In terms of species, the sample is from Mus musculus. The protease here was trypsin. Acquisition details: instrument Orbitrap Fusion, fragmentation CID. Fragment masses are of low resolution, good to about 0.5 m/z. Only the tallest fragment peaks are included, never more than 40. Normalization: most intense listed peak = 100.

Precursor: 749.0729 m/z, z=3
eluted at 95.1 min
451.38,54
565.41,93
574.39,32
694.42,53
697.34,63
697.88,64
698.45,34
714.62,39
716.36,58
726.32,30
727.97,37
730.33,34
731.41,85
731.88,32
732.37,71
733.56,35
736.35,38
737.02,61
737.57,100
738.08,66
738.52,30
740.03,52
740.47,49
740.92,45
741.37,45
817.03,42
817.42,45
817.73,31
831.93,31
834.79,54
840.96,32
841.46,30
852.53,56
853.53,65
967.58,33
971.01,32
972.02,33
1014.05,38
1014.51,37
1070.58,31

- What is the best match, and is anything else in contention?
  IDK(itraq8)LMIEMDGTENK(itraq8) 0.99

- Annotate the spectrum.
  y1 (451.38), y2 (565.41), y3 (694.42), y5 (852.53), y6 (967.58), y10^2+ (736.35), b7^2+ (574.39), b9^2+ (697.34), b10^2+ (726.32), b12^2+ (840.96)

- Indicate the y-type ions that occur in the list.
  y1, y2, y3, y5, y6 and y10.

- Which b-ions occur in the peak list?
  b7, b9, b10 and b12.